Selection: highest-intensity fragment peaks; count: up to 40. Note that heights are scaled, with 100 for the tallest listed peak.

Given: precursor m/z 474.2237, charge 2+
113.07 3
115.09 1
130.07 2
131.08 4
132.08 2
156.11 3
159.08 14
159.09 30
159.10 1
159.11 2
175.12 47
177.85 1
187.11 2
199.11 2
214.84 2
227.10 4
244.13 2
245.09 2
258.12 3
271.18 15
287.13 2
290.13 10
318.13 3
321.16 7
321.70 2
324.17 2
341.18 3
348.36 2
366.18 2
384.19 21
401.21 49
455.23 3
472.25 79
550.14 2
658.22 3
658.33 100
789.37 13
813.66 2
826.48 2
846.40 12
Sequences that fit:
1) TGMWAPER, probability 0.99
Molecular formula: C41H62N12O12S; Matched intensity: 87%; From protein: Prostaglandin E2 receptor EP3 subtype (PTGER3, P43115); Protein positions: 22-29; Taxon: Homo sapiens; Neutral mass: 946.433 Da; Residues the ladder does not order: P6-E7
Explained peaks:
131.08,a2
159.08,b2
159.09,immonium W
175.12,y1
199.11,internal-PE-CO
227.10,internal-PE
258.12,internal-WA
287.13,y2-NH3
290.13,internal-MW-CO
318.13,internal-MW
321.16,y5-NH3++
384.19,y3-NH3
401.21,y3
455.23,y4-NH3
472.25,y4
658.33,y5
789.37,y6
846.40,y7

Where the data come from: The biological material was derived from Homo sapiens. The technique used to fragment the peptides was HCD.